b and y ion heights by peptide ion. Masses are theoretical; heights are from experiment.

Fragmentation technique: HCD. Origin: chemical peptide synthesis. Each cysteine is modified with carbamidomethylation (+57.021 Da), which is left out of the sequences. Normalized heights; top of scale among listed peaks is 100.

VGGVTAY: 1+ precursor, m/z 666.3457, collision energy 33
157.097 11 b2
182.081 39 y1
214.119 100 b3
253.118 18 y2
313.187 29 b4
354.166 26 y3
414.235 17 b5
485.272 24 b6

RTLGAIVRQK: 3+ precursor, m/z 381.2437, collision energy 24
147.113 5 y1
214.634 1 b4++
250.153 4 b5++
258.156 3 b2
265.674 11 y4++
275.171 2 y2
322.216 19 y5++
357.735 4 y6++
371.240 5 b3
386.245 5 y7++
428.262 29 b4
431.272 20 y3
434.280 12 b8++
493.311 2 y9++
498.309 22 b9++
499.299 100 b5
530.341 68 y4
612.383 22 b6
643.425 14 y5
714.462 2 y6
771.484 3 y7

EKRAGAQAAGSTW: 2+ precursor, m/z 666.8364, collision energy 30
205.097 74 y1
306.145 100 y2
371.204 4 b7++
393.177 6 y3
406.722 14 b8++
414.246 9 b3
442.241 17 b9++
450.198 8 y4
470.752 22 b10++
514.268 21 b11++
521.235 10 y5
538.268 14 y11++
564.791 34 b12++
592.273 6 y6
602.315 8 y12++
613.342 8 b6
741.400 19 b7
812.437 35 b8
883.474 48 b9
940.496 48 b10
1027.528 42 b11
1128.576 21 b12

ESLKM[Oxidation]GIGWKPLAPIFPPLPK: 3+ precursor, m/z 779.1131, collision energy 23
244.166 50 y2
595.371 100 y11++
714.389 100 b13++
908.560 100 y8
1189.734 100 y11

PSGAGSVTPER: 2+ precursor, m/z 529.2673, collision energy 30
175.119 11 y1
185.092 51 b2
242.114 28 b3
301.169 7 y5++
313.151 38 b4
370.172 10 b5
401.214 29 y3
457.204 11 b6
480.741 6 y10++
502.262 41 y4
556.273 5 b7
601.330 26 y5
657.320 5 b8
688.362 24 y6
745.384 80 y7
816.421 22 y8
873.442 92 y9
960.474 100 y10

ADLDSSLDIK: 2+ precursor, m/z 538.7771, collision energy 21
147.113 9 y1
187.071 43 b2
260.197 15 y2
300.155 22 b3
375.224 9 y3
415.182 18 b4
445.745 48 y8++
488.308 7 y4
502.214 5 b5
503.259 7 y9++
575.340 18 y5
589.246 2 b6
662.372 64 y6
702.330 2 b7
777.399 100 y7
817.357 8 b8
890.483 65 y8
930.441 3 b9
1005.510 10 y9

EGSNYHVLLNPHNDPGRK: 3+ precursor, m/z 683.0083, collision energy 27
147.113 5 y1
187.071 5 b2
388.146 5 b4
412.212 9 y7++
457.288 100 y4
460.738 43 y8++
517.760 9 y9++
551.210 2 b5
564.278 2 b10++
572.315 5 y5
574.302 9 y10++
630.844 23 y11++
680.378 16 y12++
686.358 20 y6
688.269 11 b6
738.355 5 b13++
748.908 36 y13++
787.337 23 b7
795.868 36 b14++
823.417 7 y7
830.439 7 y14++
900.421 32 b8
920.470 9 y8
930.977 2 y16++
1013.505 9 b9
1127.548 16 b10
1260.681 5 y11

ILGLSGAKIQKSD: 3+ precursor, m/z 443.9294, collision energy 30
134.045 3 y1
221.077 17 y2
227.175 21 b2
284.197 10 b3
349.172 18 y3
359.708 3 y6++
395.227 2 y7++
423.738 9 y8++
467.254 42 y9++
477.230 6 y4
523.796 12 y10++
552.306 100 y11++
590.314 8 y5
608.848 46 y12++
718.409 8 y6
740.466 3 b8
789.446 5 y7
846.468 16 y8
933.500 29 y9
1046.584 1 y10
1103.605 3 y11

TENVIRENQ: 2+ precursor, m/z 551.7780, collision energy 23
147.076 16 y1
231.098 75 b2
261.119 8 y2
345.140 28 b3
390.162 4 y3
436.733 9 y7++
444.209 37 b4
478.743 6 b8++
501.254 4 y8++
546.263 42 y4
557.293 11 b5
659.347 86 y5
713.394 11 b6
758.416 25 y6
842.437 12 b7
872.458 100 y7
956.480 24 b8
1001.501 2 y8

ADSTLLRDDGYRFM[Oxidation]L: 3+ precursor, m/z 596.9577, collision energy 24
132.102 5 y1
187.071 30 b2
274.103 5 b3
279.137 1 y2
375.151 1 b4
488.235 2 b5
522.751 3 b10++
582.307 2 y4
594.777 14 y9++
651.319 38 y10++
682.334 1 b12++
707.861 44 y11++
745.370 3 y5
758.385 28 y12++
801.901 100 y13++
802.392 87 y6
829.386 4 b14++
859.414 24 y14++
917.419 1 y7
1032.446 2 y8

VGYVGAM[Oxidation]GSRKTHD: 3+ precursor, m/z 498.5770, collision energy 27
157.097 13 b2
271.104 4 y2
320.160 22 b3
372.151 2 y3
419.229 3 b4
474.222 3 y8++
509.740 6 y9++
538.251 100 y10++
587.785 61 y11++
669.317 36 y12++
697.828 92 y13++
800.401 2 y7
1075.495 1 y10

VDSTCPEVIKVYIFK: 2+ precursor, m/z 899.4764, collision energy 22
147.113 5 y1
215.103 3 b2
294.181 26 y2
403.182 4 b4
407.265 6 y3
563.213 15 b5
570.329 15 y4
618.374 6 y10++
698.389 28 y11++
748.913 15 y12++
789.308 4 b7
792.429 100 y13++
797.492 9 y6
849.942 14 y14++
888.377 8 b8
910.576 13 y7
1001.461 8 b9
1009.644 5 y8
1228.624 8 b11
1235.740 82 y10
1391.688 8 b12
1395.771 11 y11
1504.772 15 b13
1651.840 7 b14